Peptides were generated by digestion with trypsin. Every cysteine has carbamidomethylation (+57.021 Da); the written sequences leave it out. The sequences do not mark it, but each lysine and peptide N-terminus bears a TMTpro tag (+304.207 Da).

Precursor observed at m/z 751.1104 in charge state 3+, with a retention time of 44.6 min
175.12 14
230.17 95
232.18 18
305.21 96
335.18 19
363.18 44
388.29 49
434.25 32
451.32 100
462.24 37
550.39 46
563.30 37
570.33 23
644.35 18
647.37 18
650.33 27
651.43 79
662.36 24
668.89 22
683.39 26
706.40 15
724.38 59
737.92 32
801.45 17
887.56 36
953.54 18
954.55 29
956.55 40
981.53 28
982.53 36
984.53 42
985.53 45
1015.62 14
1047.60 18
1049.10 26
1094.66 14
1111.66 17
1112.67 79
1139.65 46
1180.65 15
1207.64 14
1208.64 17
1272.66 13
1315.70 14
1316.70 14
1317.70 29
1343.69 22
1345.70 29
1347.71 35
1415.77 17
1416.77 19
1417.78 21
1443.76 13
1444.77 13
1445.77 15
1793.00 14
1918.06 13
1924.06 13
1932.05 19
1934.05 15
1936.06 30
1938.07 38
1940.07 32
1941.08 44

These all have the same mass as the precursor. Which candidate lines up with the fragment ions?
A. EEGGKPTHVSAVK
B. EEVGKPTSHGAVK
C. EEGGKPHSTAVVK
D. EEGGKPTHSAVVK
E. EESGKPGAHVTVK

Answer: E
Looking at matched b and y ions, we get 4 for A, 5 for B, 4 for C, 4 for D and 12 for E.

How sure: 99%
Fragment matches: whole tag at 305.21, internal PGAH at 363.18, b1 at 434.25, y1 at 451.32, internal PGAHV at 462.24, y2 at 550.39, b2 at 563.30, b5(2+) at 570.33, b7(2+) at 647.37, b3 at 650.33, y3 at 651.43, internal ESGK at 706.40, y5 at 887.56, y7 at 1015.62, y8-H2O at 1094.66, a5 at 1111.66, y8 at 1112.67, b5 at 1139.65